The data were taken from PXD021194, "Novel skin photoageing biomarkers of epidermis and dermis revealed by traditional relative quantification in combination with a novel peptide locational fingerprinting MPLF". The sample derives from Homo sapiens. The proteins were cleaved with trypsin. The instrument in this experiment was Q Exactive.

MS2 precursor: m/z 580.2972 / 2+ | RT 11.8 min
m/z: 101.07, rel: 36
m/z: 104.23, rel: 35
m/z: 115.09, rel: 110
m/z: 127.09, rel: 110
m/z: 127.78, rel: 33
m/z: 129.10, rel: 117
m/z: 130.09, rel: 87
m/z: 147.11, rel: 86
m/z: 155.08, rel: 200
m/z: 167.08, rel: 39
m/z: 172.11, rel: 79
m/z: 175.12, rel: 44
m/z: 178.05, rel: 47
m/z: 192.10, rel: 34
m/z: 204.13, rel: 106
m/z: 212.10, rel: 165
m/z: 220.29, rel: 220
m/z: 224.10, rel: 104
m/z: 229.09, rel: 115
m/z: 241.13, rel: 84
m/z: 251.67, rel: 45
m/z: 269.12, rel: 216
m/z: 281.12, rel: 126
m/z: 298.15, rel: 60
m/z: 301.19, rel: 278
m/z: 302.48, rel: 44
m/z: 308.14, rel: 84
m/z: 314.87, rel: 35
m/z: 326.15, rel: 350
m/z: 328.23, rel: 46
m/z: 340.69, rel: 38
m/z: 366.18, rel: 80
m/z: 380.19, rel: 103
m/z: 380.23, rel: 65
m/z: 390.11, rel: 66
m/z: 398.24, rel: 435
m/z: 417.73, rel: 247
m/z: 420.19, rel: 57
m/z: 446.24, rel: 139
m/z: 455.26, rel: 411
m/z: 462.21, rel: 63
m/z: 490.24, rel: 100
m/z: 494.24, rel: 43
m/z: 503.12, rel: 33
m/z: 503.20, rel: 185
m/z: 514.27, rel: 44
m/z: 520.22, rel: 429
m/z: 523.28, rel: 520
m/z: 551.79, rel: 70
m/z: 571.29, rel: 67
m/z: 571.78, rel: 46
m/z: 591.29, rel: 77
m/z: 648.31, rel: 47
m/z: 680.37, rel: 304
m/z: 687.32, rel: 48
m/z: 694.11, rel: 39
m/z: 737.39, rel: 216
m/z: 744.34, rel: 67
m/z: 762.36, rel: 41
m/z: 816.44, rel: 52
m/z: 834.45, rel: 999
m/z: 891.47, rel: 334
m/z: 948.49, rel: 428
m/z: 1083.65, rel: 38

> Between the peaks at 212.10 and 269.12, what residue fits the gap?
Gap 57.02: glycine (G), residue mass 57.02.

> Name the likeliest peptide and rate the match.
#1 GGPGGPGPQGPPGK (99%)

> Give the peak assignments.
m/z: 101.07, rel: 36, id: imm. Q
m/z: 104.23, rel: 35, id: ?
m/z: 115.09, rel: 110, id: ?
m/z: 127.09, rel: 110, id: internal GP-CO
m/z: 127.78, rel: 33, id: ?
m/z: 129.10, rel: 117, id: y1-H2O
m/z: 130.09, rel: 87, id: y1-NH3
m/z: 147.11, rel: 86, id: y1
m/z: 155.08, rel: 200, id: internal GP
m/z: 167.08, rel: 39, id: ?
m/z: 172.11, rel: 79, id: ?
m/z: 175.12, rel: 44, id: ?
m/z: 178.05, rel: 47, id: ?
m/z: 192.10, rel: 34, id: ?
m/z: 204.13, rel: 106, id: y2
m/z: 212.10, rel: 165, id: b3
m/z: 220.29, rel: 220, id: ?
m/z: 224.10, rel: 104, id: ?
m/z: 229.09, rel: 115, id: ?
m/z: 241.13, rel: 84, id: a4
m/z: 251.67, rel: 45, id: ?
m/z: 269.12, rel: 216, id: b4
m/z: 281.12, rel: 126, id: ?
m/z: 298.15, rel: 60, id: a5
m/z: 301.19, rel: 278, id: y3
m/z: 302.48, rel: 44, id: ?
m/z: 308.14, rel: 84, id: b5-H2O
m/z: 314.87, rel: 35, id: ?
m/z: 326.15, rel: 350, id: b5
m/z: 328.23, rel: 46, id: ?
m/z: 340.69, rel: 38, id: y7++
m/z: 366.18, rel: 80, id: internal PGGPG
m/z: 380.19, rel: 103, id: internal PGPQ
m/z: 380.23, rel: 65, id: y4-H2O
m/z: 390.11, rel: 66, id: ?
m/z: 398.24, rel: 435, id: y4
m/z: 417.73, rel: 247, id: y9++
m/z: 420.19, rel: 57, id: ?
m/z: 446.24, rel: 139, id: y10++
m/z: 455.26, rel: 411, id: y5
m/z: 462.21, rel: 63, id: b7-H2O
m/z: 490.24, rel: 100, id: ?
m/z: 494.24, rel: 43, id: ?
m/z: 503.12, rel: 33, id: ?
m/z: 503.20, rel: 185, id: ?
m/z: 514.27, rel: 44, id: ?
m/z: 520.22, rel: 429, id: ?
m/z: 523.28, rel: 520, id: y12++
m/z: 551.79, rel: 70, id: y13++
m/z: 571.29, rel: 67, id: precursor-H2O++
m/z: 571.78, rel: 46, id: precursor-NH3++
m/z: 591.29, rel: 77, id: ?
m/z: 648.31, rel: 47, id: ?
m/z: 680.37, rel: 304, id: y7
m/z: 687.32, rel: 48, id: b9-H2O
m/z: 694.11, rel: 39, id: ?
m/z: 737.39, rel: 216, id: y8
m/z: 744.34, rel: 67, id: b10-H2O
m/z: 762.36, rel: 41, id: b10
m/z: 816.44, rel: 52, id: ?
m/z: 834.45, rel: 999, id: y9
m/z: 891.47, rel: 334, id: y10
m/z: 948.49, rel: 428, id: y11
m/z: 1083.65, rel: 38, id: ?

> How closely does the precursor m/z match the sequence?
The error is +1.4 ppm relative to the theoretical m/z of 580.2964.

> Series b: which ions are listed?
b3, b4, b5 and b10.

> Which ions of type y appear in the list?
y1, y2, y3, y4, y5, y7, y8, y9, y10, y11, y12 and y13.

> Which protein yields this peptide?
Collagen alpha-1(III) chain (COL3A1, P02461), residues 597 to 610.